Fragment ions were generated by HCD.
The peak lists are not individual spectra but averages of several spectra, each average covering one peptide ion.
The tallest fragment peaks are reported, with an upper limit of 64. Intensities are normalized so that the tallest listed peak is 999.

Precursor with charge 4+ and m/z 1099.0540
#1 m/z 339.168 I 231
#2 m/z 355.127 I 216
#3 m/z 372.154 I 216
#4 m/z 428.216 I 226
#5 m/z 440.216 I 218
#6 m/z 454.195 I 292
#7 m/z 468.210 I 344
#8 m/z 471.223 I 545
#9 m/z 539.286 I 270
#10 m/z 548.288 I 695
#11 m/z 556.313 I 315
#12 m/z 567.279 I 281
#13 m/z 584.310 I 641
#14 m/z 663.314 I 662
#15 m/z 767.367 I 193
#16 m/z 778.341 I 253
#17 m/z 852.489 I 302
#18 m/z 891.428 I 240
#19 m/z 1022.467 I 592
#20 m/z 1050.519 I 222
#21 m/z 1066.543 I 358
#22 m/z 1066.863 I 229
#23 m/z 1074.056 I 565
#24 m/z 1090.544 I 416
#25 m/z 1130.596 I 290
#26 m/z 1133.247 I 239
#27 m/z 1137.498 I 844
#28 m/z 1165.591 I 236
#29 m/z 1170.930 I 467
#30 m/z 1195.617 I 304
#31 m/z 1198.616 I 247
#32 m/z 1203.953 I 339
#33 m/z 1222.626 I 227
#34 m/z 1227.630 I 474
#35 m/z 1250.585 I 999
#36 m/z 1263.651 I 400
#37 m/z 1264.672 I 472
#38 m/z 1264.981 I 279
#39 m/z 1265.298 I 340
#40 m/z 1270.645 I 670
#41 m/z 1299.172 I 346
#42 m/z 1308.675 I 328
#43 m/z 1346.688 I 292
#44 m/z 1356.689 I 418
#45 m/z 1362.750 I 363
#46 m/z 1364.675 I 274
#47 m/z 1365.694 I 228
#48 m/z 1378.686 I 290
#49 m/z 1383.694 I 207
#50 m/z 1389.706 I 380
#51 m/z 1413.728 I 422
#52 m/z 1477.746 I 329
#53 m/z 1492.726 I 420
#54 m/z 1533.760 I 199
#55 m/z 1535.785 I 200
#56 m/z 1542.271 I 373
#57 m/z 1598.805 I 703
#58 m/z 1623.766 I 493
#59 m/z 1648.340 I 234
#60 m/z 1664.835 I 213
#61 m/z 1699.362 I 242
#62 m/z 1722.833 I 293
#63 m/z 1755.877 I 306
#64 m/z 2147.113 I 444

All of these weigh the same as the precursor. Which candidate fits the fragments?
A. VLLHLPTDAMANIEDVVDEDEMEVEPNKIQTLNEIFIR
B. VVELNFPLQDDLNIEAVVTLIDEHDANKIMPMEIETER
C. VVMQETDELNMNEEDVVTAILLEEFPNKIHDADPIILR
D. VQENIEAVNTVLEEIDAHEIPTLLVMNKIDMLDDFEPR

Choice D (VQENIEAVNTVLEEIDAHEIPTLLVMNKIDMLDDFEPR).

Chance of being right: 99%
Ion assignments: [(548.288, "y4"), (663.314, "y5"), (778.341, "y6"), (891.428, "y7"), (1022.467, "y8"), (1137.498, "y9"), (1250.585, "y10"), (1378.686, "y11"), (1492.726, "y12"), (1623.766, "y13"), (1722.833, "y14"), (2147.113, "y18"), (1074.056, "y18++"), (1130.596, "y19++"), (1263.651, "y21++"), (1299.172, "y22++"), (1356.689, "y23++"), (1477.746, "y25++"), (1542.271, "y26++"), (1598.805, "y27++"), (1648.340, "y28++"), (1755.877, "y30++"), (1170.930, "y30+++"), (1203.953, "y31+++"), (1227.630, "y32+++"), (1270.645, "y33+++"), (471.223, "b4"), (584.310, "b5"), (1533.760, "y26-NH3++"), (339.168, "b3-H2O"), (454.195, "b4-NH3"), (567.279, "b5-NH3"), (767.367, "b7-NH3"), (1664.835, "b15-NH3"), (556.313, "a5"), (372.154, "int(QEN)"), (428.216, "int(NIEA)")]